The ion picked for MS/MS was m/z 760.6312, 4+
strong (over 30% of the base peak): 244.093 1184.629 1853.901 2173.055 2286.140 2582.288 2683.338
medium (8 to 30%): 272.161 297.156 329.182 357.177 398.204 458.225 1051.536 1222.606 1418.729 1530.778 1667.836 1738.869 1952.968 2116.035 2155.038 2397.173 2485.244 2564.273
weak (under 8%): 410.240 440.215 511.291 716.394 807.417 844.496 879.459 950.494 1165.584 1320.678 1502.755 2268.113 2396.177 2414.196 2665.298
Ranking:
* DAGITPAQIGYVN[Deamidated]AHGTSTPAGDKAEAQAVK, probable
Mods: deamidation on N13 | Share of listed intensity explained: 83% | Bond coverage: 14 of 30 | Stretches of unproven order: D1-G3, Y11-V12, A14-H15, G16-T19, P20-D23, A25-K31
Fragment ions: 2173.055 = y22 | 2683.338 = y27 | 2286.140 = y23 | 2582.288 = y26 | 1853.901 = y19 | 1184.629 = y12 | 244.093 = b3 | 297.156 = int PAQ | 1738.869 = y18 | 2397.173 = y24-NH3 | 2485.244 = y25 | 1530.778 = y16 | 458.225 = b5 | 329.182 = a4 | 2116.035 = y21 | 357.177 = b4 | 2155.038 = y22-H2O | 272.161 = int GIT | 398.204 = int TPAQ | 2564.273 = y26-H2O | 410.240 = int PAQI | 2414.196 = y24 | 2396.177 = y24-H2O | 440.215 = b5-H2O | 716.394 = y7 | 2268.113 = y23-H2O | 844.496 = y8

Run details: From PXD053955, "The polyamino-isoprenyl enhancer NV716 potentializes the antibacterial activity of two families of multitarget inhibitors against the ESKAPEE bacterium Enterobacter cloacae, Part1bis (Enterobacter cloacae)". Biological source: Enterobacter cloacae. Experimental condition: strain: ATCC 23355; material: cell lysate; extract: streptavidin enrichment of click-labelled proteins. Enzyme: trypsin. For these measurements the instrument was Q Exactive Plus. The peak lists were processed by MaxQuant, which moves fragments of known charge to their 1+ m/z.